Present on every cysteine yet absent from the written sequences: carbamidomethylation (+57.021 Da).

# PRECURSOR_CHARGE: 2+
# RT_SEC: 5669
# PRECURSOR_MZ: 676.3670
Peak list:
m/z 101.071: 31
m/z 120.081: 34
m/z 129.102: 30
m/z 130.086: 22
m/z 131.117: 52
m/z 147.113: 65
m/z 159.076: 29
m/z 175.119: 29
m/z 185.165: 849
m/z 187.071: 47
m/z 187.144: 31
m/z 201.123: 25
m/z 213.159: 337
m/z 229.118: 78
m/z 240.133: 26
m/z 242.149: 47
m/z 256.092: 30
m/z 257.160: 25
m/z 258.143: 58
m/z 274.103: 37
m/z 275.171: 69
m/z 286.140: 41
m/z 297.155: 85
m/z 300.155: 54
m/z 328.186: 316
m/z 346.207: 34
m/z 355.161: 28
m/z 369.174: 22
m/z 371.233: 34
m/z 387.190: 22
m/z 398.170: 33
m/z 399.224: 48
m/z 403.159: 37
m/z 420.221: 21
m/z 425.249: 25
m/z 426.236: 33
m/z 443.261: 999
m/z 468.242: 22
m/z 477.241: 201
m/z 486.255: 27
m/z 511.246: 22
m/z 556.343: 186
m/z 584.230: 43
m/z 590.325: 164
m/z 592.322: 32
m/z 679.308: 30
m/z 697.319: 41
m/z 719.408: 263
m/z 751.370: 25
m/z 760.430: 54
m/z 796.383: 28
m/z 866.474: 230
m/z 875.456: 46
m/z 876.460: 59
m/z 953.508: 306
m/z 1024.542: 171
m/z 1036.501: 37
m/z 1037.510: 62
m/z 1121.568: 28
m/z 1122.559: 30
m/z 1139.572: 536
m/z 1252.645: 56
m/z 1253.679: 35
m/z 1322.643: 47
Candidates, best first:
1) VLDASFYLPAQK	0.99
Mods: none
Elemental formula: C64H98N14O18
Monoisotopic mass: 1350.7184 Da
Mass error: +0.8 ppm
Share of listed intensity explained: 80%
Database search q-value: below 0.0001
Precursor neutral mass: 1350.719 Da
Residues whose order the peaks leave open: none
Identified fragments: 443.26: y4; 185.17: a2; 1139.57: y10; 213.16: b2; 328.19: b3; 953.51: y8; 719.41: y6; 866.47: y7; 556.34: y5; 1024.54: y9; 297.16: internal-PAQ; 229.12: internal-LD; 275.17: y2; 147.11: y1; 258.14: y2-NH3; 1252.65: y11; 300.16: internal-LDA; 399.22: b4; 187.07: internal-DA; 274.10: internal-DAS; 346.21: y3; 120.08: imm. F; 426.24: y4-NH3; 398.17: internal-SFY; 101.07: imm. Q; 256.09: internal-DAS-H2O; 129.10: y1-H2O; 159.08: internal-AS; 796.38: b7; 1121.57: y10-H2O; 486.26: b5; 257.16: y2-H2O; 201.12: internal-LD-CO; 425.25: y4-H2O; 468.24: b5-H2O; 130.09: y1-NH3
Looks chimeric with: LQSLGHDVGEIDGILGSGTR (3+, m/z 675.35): 175.12: y1; 242.15: b2; 420.22: y4; 477.24: y5; 590.33: y6; 751.37: b7; 760.43: y8; 875.46: y9; 1036.50: b10

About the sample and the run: Digestion of the proteins employed trypsin. These are HCD spectra acquired on Orbitrap Exploris 480.